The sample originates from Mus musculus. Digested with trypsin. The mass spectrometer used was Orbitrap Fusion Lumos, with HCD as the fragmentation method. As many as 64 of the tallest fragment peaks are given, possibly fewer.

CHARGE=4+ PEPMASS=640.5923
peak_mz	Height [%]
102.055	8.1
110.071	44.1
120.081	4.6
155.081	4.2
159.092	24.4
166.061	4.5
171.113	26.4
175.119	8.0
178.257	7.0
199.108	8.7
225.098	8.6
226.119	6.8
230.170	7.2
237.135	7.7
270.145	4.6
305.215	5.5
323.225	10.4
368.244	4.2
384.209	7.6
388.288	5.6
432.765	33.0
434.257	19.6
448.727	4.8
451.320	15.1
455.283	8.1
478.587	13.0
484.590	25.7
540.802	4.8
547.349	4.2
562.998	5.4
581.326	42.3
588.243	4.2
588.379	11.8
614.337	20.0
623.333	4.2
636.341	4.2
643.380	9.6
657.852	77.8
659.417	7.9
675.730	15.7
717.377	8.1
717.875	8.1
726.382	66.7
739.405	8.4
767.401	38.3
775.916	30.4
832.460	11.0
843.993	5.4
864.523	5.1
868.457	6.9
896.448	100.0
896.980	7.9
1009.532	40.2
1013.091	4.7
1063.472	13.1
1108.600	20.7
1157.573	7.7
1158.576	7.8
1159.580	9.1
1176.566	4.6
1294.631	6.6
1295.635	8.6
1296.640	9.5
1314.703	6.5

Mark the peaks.
175.119 y1 +R, 368.244 y3++ +QK[TMTpro], 864.523 y4 +E, 432.765 y4++, 540.802 y6++ +TD, 614.337 y7++ +F, 1314.703 y8 +S, 657.852 y8++, 726.382 y9++ +H, 484.590 y9+++, 775.916 y10++ +V, 832.460 y11++ +I, 896.980 y12++ +E, 434.257 b1 +[TMTpro]-E, 581.326 b2 +F, 767.401 b3 +W, 896.448 b4 +E, 1009.532 b5 +I, 1108.600 b6 +V, 623.333 b7++ +H, 717.377 y9-H2O++, 717.875 y9-NH3++, 739.405 a3, 868.457 a4, 636.341 parent-NH3++++, 225.098 int(HS), 237.135 int(VH), 102.055 immonium E, 110.071 immonium H, 120.081 immonium F, 159.092 immonium W, 305.215 intact tag

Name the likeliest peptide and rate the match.
[TMTpro]-EFWEIVHSFTDEQK[TMTpro]R [secure, 99%]

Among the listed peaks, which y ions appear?
y1, y3, y4, y6, y7, y8, y9, y10, y11 and y12.

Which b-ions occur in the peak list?
b1, b2, b3, b4, b5, b6 and b7.

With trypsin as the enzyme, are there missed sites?
1: after K14.

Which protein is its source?
Ubiquitin-protein ligase E3A (Ube3a, O08759), residues 784 to 798.